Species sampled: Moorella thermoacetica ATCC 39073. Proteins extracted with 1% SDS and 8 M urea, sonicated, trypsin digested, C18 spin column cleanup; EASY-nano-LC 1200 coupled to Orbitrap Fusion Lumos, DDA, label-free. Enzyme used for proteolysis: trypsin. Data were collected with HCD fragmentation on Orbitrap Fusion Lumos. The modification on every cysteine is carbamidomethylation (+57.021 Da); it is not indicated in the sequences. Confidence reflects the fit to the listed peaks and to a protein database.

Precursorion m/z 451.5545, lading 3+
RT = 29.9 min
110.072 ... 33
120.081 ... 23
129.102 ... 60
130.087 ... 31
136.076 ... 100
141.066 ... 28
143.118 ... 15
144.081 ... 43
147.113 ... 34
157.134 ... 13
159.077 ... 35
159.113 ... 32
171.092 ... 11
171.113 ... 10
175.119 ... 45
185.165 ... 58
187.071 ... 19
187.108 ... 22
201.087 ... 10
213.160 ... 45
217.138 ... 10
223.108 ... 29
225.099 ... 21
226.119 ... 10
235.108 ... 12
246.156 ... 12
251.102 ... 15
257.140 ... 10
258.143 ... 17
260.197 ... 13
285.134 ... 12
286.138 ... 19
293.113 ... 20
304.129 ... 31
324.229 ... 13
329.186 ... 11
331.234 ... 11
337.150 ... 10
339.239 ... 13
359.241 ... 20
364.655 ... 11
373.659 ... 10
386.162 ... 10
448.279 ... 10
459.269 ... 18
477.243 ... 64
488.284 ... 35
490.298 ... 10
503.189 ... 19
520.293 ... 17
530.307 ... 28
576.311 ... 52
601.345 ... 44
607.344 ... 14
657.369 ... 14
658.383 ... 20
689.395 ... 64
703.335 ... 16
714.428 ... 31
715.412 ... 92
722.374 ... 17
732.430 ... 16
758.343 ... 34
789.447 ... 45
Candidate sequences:
* HSYDKDFEALK (almost certain)
Molecular formula: C61H89N15O20
Monoisotopic mass: 1351.6408 Da
Error: +0.6 ppm
Intensity explained: 24%
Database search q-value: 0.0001
Protein: ABC transporter related protein (Moth_0707, Q2RKL4)
Position in protein: 309-319
Protein's organism: Moorella thermoacetica
Measured neutral mass: 1351.642 Da
Order taken from the database: H1-S2, Y3-D4, F7-E8
Peak annotations: 110.072 immonium H; 120.081 immonium F; 129.102 y1-H2O; 130.087 y1-NH3; 136.076 immonium Y; 147.113 y1; 225.099 b2; 260.197 y2; 331.234 y3; 364.655 b6-H2O^2; 373.659 b6^2; 503.189 b4; 607.344 y5; 722.374 y6
Further peaks fit a co-eluting peptide: SVLAAGGGLR/2 at m/z 450.77, with 175.119 y1; 187.108 b2; 459.269 y5; 530.307 y6; 601.345 y7; 714.428 y8